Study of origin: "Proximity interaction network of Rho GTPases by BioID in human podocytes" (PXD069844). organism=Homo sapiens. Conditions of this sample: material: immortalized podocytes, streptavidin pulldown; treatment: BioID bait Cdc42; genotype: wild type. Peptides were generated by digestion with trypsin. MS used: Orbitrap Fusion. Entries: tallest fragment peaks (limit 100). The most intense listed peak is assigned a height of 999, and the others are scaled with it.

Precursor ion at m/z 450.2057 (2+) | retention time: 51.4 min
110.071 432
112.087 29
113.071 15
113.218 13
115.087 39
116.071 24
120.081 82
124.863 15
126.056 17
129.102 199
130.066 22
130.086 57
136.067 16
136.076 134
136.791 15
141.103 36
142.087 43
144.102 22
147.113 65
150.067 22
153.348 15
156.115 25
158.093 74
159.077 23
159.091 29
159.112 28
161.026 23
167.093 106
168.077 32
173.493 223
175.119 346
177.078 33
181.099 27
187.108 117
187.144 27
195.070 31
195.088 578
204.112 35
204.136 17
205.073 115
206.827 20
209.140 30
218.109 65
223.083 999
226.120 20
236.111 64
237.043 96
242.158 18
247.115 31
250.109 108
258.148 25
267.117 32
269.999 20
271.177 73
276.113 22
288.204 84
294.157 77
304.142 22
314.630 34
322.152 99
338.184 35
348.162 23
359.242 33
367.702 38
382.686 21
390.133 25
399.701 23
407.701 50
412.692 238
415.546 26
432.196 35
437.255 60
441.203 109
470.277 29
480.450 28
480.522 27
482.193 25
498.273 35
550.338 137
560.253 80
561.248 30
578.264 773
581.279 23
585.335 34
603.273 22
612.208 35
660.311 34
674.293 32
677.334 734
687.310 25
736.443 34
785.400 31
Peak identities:
y1 +R	175.119
y2 +L	288.204
y4 +EC[+58.0055]	578.264
y5 +V	677.334
y6^2 +H	407.701
b2 +[+27.9949]-GH	223.083
b3 +V	322.152
b5 +EC[+58.0055]	612.208
y1-17	158.093
y2-17	271.177
y3-17	432.196
y4-18	560.253
y5-17	660.311
b2-18	205.073
b3-18	304.142
a2	195.088
a3	294.157
precursor-18^2	441.203
internal-VEC[+58.0055]	390.133
imm(H)	110.071
imm(R-17)	112.087
Plausible peptides:
* [+27.9949]-GHVEC[+58.0055]LR 0.85
PTMs: formylation on the N-terminus and carboxymethylation on C5; Molecular formula: C36H58N12O13S; Precursor error: +0.2 ppm; Explained intensity: 60%; Backbone bonds with an ion: 5 of 6; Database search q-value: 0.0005; Protein: Ankycorbin (RAI14, Q9P0K7); Position in protein: 64-70; Taxon: Homo sapiens; Neutral mass: 898.397 Da; Residues whose order the peaks leave open: E4-C5